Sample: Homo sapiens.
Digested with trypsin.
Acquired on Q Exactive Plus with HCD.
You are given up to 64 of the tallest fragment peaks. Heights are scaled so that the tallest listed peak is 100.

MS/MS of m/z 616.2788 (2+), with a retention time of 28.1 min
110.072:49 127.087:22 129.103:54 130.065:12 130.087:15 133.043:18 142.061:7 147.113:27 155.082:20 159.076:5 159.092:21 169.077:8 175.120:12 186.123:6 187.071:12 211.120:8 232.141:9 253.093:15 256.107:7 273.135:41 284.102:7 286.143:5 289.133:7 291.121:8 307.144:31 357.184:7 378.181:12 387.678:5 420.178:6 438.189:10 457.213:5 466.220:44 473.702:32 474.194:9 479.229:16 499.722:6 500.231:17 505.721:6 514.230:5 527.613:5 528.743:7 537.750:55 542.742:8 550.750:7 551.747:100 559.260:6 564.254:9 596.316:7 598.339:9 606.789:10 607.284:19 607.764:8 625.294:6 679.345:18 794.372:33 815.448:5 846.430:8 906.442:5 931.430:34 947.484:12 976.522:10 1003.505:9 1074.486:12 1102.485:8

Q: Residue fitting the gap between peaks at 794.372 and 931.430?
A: The peaks are 137.058 apart, matching histidine (H) with residue mass 137.059.

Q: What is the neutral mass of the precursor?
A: In daltons, 1230.543, from (m/z − 1.00728) × 2.

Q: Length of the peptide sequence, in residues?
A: 10 residues long.

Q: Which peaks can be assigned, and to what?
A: 147.113 is y1 +K | 307.144 is y2 +C[+57.0215] | 378.181 is y3 +A | 479.229 is y4 +T | 679.345 is y6 +SI | 794.372 is y7 +D | 931.430 is y8 +H | 466.220 is y8²⁺ | 559.260 is y9²⁺ +W | 438.189 is b3 +NWH | 129.103 is y1-H2O | 130.087 is y1-NH3 | 289.133 is y2-H2O | 457.213 is y8-H2O²⁺ | 550.750 is y9-NH3²⁺ | 284.102 is b2-NH3 | 420.178 is b3-H2O | 273.135 is a2 | 607.764 is prec-NH3²⁺ | 253.093 is internal HD | 110.072 is H immonium | 133.043 is C(cam) immonium | 159.092 is W immonium

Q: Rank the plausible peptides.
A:
1) NWHDSITAC[+57.0215]K - 99%

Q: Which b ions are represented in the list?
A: b3.

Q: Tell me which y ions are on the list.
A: y1, y2, y3, y4, y6, y7, y8 and y9.

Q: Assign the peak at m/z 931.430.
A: m/z 931.430 is identified as y8, representing the last 8 residues (HDSITACK), charge 1+.

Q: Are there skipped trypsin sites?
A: Count: 0.